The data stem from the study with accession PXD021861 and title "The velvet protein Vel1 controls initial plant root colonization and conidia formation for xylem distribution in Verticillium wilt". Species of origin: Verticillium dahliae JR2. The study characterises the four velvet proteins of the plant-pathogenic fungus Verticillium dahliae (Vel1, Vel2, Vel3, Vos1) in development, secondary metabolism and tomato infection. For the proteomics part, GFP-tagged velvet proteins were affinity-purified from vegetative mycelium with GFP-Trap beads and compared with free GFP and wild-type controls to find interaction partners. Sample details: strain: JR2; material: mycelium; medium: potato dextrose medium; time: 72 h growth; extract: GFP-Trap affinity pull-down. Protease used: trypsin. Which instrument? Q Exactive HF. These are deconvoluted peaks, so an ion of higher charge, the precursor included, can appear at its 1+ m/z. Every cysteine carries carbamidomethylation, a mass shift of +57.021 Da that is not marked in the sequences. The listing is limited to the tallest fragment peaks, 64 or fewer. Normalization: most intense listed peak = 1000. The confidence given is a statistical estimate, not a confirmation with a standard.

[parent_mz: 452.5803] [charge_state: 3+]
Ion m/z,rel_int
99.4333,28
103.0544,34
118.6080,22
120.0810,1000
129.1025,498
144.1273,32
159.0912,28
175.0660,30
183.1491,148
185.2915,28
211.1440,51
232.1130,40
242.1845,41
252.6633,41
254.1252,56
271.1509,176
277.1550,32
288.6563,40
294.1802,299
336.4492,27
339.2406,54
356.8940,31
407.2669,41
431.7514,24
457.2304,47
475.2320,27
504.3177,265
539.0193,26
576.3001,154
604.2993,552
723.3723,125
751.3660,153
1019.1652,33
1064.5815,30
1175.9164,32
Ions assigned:
| m/z | ion |
|---|---|
| 120.0810 | imm(F) |
| 604.2993 | b(4) |
| 294.1802 | y(2) |
| 504.3177 | y(4) |
| 271.1509 | b(2) |
| 576.3001 | a(4) |
| 751.3660 | b(5) |
| 183.1491 | PL-CO internal |
| 723.3723 | a(5) |
| 254.1252 | b(2)-NH3 |
| 339.2406 | PLK internal |
| 211.1440 | PL internal |
| 457.2304 | b(3) |
| 407.2669 | y(3) |
| 252.6633 | y(4)^2+ |
| 242.1845 | LK internal |
| 277.1550 | y(2)-NH3 |
| 159.0912 | imm(W) |
Call: NRWFFTPLKF - 99%
Intensity explained: 77%; Bond coverage: 7 of 9; Protein: 60S ribosomal protein L27 (BJF96_g5048, A0A2J8EWI2); Organism: Verticillium dahliae; Precursor neutral mass: 1354.719 Da